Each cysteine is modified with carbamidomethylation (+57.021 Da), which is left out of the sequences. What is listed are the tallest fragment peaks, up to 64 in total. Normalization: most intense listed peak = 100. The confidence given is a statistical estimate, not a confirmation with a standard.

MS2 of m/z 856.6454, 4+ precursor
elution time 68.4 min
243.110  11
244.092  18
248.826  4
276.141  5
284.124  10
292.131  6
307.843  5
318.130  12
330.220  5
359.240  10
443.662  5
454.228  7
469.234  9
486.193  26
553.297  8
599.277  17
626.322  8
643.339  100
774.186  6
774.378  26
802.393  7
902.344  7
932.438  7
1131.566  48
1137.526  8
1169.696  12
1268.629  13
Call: DQNQIPELNVYQCGTYTMHSLEEAQDIAR 0.90
Mods: only the fixed ones
Formula: C144H223N41O52S2
Error: +0.5 ppm
Explained intensity: 36%
Measured neutral mass: 3422.552 Da
Order not shown by the fragments: D1-Q2, N3-Q4, P6-M18, S20-D26, I27-R29
Peak annotations:
b2: 244.092
y3: 359.240
internal PELN: 454.228
b4: 486.193
internal PELNV: 553.297
b5: 599.277
y10: 1131.566
y11: 1268.629

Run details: Runs appear to be phosphoproteomic analyses (HAMMOC phosphopeptide enrichment) of Klebsiella pneumoniae and a magA-related sample. Proteins were digested with trypsin.